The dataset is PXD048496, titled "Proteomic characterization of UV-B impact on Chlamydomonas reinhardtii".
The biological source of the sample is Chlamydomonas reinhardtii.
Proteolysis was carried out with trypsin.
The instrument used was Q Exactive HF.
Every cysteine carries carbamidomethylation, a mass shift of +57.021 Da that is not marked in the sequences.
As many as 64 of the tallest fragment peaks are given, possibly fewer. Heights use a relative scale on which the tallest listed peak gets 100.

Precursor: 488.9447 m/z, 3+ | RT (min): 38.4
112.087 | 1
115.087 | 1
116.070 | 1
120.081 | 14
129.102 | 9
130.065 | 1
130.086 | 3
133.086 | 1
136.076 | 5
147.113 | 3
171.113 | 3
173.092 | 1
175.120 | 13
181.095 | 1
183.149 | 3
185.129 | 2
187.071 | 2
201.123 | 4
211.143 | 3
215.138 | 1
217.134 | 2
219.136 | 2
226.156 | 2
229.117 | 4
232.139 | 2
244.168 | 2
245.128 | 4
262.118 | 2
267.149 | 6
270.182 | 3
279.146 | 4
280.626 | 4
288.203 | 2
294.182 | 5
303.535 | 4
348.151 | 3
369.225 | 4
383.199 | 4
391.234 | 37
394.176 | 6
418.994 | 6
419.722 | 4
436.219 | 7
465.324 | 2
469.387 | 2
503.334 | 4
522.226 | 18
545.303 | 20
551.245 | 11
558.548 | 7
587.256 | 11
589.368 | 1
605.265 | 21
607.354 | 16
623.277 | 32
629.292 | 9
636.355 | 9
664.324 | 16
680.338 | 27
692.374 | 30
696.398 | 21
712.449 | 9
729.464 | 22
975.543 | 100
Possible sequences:
#1 (+27.99)-IHDQTLPLKPFK, 0.90
Modified residues: formylation on the N-terminus | Elemental formula: C69H109N17O18 | Calculated monoisotopic mass: 1463.8137 Da | Error: -0.9 ppm | Cleavages seen: 8 of 11 | Species: Chlamydomonas reinhardtii | Measured neutral mass: 1463.812 Da | Order not shown by the fragments: I1-H2, P7-K9
Annotation:
391.234: y3
623.277: b5
729.464: y6
605.265: b5-H2O
522.226: b4
120.081: immonium F
129.102: y1-H2O
394.176: b3
294.182: y2
279.146: b2
130.086: y1-NH3
147.113: y1